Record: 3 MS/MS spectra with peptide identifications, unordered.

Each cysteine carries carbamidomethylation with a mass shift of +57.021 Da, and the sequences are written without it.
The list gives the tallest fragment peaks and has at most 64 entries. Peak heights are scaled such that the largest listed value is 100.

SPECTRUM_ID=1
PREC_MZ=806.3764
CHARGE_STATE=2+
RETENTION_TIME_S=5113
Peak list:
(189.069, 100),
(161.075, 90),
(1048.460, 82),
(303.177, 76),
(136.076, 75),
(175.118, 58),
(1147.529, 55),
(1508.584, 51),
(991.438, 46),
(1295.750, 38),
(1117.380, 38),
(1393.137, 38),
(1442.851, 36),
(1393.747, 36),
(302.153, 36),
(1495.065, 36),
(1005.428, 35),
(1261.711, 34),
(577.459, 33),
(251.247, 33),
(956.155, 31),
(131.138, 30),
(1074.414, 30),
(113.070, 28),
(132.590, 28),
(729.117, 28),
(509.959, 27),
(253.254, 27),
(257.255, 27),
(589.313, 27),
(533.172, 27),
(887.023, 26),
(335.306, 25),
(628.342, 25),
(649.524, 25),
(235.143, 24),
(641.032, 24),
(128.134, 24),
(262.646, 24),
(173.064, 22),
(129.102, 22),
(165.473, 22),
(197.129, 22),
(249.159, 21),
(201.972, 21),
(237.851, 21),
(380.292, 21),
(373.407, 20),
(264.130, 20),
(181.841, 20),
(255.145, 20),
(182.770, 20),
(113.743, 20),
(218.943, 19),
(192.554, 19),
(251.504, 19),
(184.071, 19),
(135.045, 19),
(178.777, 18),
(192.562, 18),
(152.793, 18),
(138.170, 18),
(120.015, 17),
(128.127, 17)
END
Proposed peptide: GMLYVGSGVSGGEDGAR
Probability correct: 0.90
Precursor mass error: +1.5 ppm; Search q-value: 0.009
Peak assignments:
ion	m/z
b2+	189.069
a2+	161.075
y12+	1048.460
y3+	303.177
imm(Y)	136.076
y1+	175.118
y13+	1147.529
y11+	991.438
b3+	302.153

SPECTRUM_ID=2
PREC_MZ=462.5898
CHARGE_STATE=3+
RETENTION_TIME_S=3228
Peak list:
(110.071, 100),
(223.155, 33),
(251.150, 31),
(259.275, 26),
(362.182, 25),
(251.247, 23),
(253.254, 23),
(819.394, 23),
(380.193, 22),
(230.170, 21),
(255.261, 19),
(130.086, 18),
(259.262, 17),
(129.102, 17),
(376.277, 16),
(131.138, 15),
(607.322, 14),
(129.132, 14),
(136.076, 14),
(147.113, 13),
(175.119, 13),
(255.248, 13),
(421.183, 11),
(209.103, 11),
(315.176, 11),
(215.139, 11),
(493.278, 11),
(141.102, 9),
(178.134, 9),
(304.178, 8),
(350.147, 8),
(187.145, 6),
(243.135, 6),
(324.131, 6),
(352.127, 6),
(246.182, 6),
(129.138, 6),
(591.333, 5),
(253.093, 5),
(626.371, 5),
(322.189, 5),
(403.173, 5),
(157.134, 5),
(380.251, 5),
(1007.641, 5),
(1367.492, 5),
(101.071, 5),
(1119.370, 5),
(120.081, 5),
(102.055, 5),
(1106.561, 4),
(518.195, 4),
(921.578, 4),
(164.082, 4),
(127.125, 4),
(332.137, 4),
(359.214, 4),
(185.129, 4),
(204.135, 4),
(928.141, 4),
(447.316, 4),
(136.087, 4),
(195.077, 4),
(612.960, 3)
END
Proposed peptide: HLEINPDHAIVK
Probability correct: 0.99
Precursor mass error: +0.9 ppm; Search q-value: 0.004
Peak assignments:
ion	m/z
imm(H)	110.071
a2+	223.155
b2+	251.150
b3-H2O+	362.182
b7+	819.394
b3+	380.193
y1-NH3+	130.086
y1-H2O+	129.102
b5+	607.322
y1+	147.113
int PDHA	421.183
b4+	493.278
int PDH	350.147
int DHA	324.131
y2+	246.182
int HAI	322.189
imm(E)	102.055

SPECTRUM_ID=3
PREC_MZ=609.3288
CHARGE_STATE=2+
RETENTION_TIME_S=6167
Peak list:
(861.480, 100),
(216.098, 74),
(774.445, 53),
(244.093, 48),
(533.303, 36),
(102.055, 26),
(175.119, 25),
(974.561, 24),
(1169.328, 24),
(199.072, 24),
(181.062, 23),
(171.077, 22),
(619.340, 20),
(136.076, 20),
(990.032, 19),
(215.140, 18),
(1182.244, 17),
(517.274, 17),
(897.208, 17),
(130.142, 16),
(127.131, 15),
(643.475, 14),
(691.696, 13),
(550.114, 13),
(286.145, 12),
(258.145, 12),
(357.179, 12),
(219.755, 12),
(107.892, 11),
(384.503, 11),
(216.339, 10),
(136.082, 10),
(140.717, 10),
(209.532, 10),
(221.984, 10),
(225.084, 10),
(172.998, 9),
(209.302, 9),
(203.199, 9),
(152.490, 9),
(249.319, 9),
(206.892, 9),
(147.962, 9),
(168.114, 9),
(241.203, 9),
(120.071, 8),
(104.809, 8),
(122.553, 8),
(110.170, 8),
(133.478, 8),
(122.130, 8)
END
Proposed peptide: NELSGALSGLTR
Probability correct: 0.85
Competing matches: none of these, 0.15
Precursor mass error: +1.5 ppm; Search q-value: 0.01
Peak assignments:
ion	m/z
y9+	861.480
a2+	216.098
y8+	774.445
b2+	244.093
y5+	533.303
imm(E)	102.055
y1+	175.119
y10+	974.561
int LSG	258.145
b3+	357.179

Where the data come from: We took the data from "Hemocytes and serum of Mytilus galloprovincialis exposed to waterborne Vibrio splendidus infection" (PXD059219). Sample source (organism): Mytilus galloprovincialis. Recorded for this sample: run type: fraction series; material: hemocytes; tmt mix: 5 control and 5 Vibrio splendidus infected pools; fraction: high pH fraction 2. The protease here was trypsin. Recorded on LTQ Orbitrap Elite.